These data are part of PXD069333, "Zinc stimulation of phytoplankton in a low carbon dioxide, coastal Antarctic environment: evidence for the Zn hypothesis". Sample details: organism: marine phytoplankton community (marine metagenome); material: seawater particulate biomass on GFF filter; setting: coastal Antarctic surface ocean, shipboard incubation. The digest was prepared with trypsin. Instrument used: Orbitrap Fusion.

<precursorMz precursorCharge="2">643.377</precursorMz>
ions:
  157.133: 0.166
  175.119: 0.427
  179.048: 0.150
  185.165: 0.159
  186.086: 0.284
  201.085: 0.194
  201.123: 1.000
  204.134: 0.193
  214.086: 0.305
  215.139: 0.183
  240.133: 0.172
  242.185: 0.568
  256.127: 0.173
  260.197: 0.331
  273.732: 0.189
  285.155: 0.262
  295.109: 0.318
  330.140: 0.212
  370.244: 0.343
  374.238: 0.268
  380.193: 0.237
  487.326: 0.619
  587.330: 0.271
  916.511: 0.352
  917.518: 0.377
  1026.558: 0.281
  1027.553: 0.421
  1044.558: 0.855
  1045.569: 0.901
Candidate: LKQNSIDLNLK
Estimated confidence: confident, 99%
PTMs: none
Formula: C56H100N16O18
Monoisotopic mass: 1284.7402 Da
Explained intensity: 54%
Bonds covered: 5 of 10
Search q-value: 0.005
Observed mass: 1284.739 Da
Stretches of unproven order: L1-K2, N4-D7, L10-K11
Peak annotations: [(1045.569, "y9 isotope"), (1044.558, "y9"), (487.326, "y4"), (242.185, "b2"), (1027.553, "y9-NH3"), (917.518, "y8 isotope"), (916.511, "y8"), (370.244, "b3"), (260.197, "y2"), (1026.558, "b9"), (374.238, "y3"), (330.140, "QNS internal")]